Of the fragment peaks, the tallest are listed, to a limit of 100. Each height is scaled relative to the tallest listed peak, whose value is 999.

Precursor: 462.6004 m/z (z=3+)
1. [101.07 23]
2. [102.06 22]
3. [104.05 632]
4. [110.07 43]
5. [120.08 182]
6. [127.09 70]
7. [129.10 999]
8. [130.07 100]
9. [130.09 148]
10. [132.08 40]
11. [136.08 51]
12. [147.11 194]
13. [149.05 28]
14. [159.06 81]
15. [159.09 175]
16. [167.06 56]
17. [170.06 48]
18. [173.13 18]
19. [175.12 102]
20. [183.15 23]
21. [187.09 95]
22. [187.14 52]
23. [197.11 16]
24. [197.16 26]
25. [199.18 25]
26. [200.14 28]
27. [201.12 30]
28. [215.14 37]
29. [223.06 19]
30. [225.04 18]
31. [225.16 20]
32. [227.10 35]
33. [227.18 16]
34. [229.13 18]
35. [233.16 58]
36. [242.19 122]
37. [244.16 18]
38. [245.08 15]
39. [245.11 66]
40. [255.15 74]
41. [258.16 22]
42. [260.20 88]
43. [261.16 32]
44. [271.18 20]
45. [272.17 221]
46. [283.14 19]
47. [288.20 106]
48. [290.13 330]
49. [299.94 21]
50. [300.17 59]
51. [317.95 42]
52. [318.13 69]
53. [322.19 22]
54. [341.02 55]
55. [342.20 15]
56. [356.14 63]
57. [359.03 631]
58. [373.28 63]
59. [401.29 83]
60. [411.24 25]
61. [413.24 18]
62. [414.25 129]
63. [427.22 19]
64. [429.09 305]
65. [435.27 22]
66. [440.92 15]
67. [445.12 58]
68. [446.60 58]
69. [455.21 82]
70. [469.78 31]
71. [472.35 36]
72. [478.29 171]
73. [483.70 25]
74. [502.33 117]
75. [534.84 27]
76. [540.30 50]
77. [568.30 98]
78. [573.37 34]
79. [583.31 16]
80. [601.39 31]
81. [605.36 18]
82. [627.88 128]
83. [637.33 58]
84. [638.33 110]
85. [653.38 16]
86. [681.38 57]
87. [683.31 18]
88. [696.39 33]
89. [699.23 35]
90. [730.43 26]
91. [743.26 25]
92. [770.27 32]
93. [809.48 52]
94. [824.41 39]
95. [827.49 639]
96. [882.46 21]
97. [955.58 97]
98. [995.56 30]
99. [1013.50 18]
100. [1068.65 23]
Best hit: MWLKPEEVLLK
How sure: 99%
Alternatives: -
Precursor mass error: +0.4 ppm
Matched intensity: 53%
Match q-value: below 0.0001
Marked peaks: imm. E (102.06), imm. M (104.05), y(1)-18 (129.10), y(1)-17 (130.09), y(1) (147.11), imm. W (159.09), y(3)^2 (187.14), y(2)-18 (242.19), y(2) (260.20), a(2) (290.13), b(2) (318.13), int(EVL) (342.20), int(PEE) (356.14), y(3) (373.28), y(7)^2 (414.25), int(PEEV) (455.21), y(8)-17^2 (469.78), y(4) (472.35), y(8)^2 (478.29), y(9)^2 (534.84), int(PEEVL) (568.30), y(5) (601.39), y(10)^2 (627.88), int(PEEVLL) (681.38), y(6) (730.43), y(7)-18 (809.48), y(7) (827.49), y(8) (955.58), b(8) (1013.50)

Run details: Organisms in this study: Homo sapiens and Mus musculus. The peptides result from digestion with trypsin. Which instrument? Q Exactive.